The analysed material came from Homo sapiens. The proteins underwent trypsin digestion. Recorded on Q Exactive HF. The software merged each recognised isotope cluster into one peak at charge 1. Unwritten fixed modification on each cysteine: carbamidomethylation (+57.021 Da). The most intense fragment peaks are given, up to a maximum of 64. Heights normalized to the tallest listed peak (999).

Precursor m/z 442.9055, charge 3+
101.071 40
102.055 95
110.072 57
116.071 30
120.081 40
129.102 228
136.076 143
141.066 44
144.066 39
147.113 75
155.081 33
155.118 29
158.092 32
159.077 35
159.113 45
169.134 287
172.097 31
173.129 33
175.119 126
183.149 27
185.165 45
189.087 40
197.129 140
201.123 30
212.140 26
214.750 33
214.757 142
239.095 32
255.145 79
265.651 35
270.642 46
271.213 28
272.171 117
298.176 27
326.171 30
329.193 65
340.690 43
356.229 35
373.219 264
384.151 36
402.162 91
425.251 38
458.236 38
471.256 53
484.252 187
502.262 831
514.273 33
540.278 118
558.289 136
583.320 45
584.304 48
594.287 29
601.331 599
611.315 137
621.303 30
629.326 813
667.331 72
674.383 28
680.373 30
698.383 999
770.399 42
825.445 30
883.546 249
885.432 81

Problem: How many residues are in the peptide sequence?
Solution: 12 amino acid residues.

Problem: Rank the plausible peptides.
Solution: KVQDSAPVETPR
Confidence: 99%

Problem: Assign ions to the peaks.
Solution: Q immonium (101.071), E immonium (102.055), internal SA-H2O (141.066), y1-NH3 (158.092), internal SA (159.077), internal PV-CO (169.134), y1 (175.119), internal PV (197.129), y2-NH3 (255.145), b5-H2O^2 (270.642), y2 (272.171), internal PVE (326.171), y6-H2O^2 (340.690), b3 (356.229), y3 (373.219), internal QDSA (402.162), b4 (471.256), y4-H2O (484.252), y4 (502.262), b5-H2O (540.278), b5 (558.289), y5-H2O (583.320), y5-NH3 (584.304), y5 (601.331), b6-H2O (611.315), b6 (629.326), y6-H2O (680.373), y6 (698.383), b8 (825.445)